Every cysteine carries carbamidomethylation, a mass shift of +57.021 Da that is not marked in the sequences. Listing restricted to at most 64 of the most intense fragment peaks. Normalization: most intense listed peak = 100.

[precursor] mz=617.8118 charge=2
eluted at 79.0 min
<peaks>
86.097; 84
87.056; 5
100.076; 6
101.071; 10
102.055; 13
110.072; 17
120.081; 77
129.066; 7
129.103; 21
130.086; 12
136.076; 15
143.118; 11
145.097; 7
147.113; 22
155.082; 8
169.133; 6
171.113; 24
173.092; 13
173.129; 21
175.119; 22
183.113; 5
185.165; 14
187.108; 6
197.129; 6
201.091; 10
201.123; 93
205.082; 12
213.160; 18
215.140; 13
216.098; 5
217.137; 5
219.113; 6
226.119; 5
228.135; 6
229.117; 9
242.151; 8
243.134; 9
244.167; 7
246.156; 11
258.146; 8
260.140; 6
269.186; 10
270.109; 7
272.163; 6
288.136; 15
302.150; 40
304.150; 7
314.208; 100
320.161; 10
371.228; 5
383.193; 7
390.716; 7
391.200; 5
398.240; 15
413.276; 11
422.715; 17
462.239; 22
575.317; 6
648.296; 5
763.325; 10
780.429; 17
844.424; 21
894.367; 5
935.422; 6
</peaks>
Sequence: ATFAPGDLPAM(ox)K, high
Formula: C55H87N13O17S | Precursor mass error: +2.2 ppm | Intensity explained: 42% | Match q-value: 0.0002 | Protein match: Laminin-like protein epi-1 (epi-1, Q21313) | Taxon: Caenorhabditis elegans | Measured neutral mass: 1233.609 Da | Stretches of unproven order: A1-T2, P5-D7, P9-M11
Fragment ions: immonium L/I = 86.097, immonium F = 120.081, y1-18 = 129.103, y1-17 = 130.086, a2 = 145.097, y1 = 147.113, b2-18 = 155.082, b2 = 173.092, int. APG = 226.119, int. PGD = 270.109, b3-18 = 302.150, b3 = 320.161, int. PGDL = 383.193, y8-64(2+) = 390.716, b4 = 391.200, y4-64 = 398.240, y8(2+) = 422.715, y4 = 462.239, y5 = 575.317, y8-64 = 780.429, y8 = 844.424

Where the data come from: Species listed for the study: Caenorhabditis elegans and Homo sapiens. The proteins underwent trypsin digestion. Instrument: Q Exactive HF, HCD.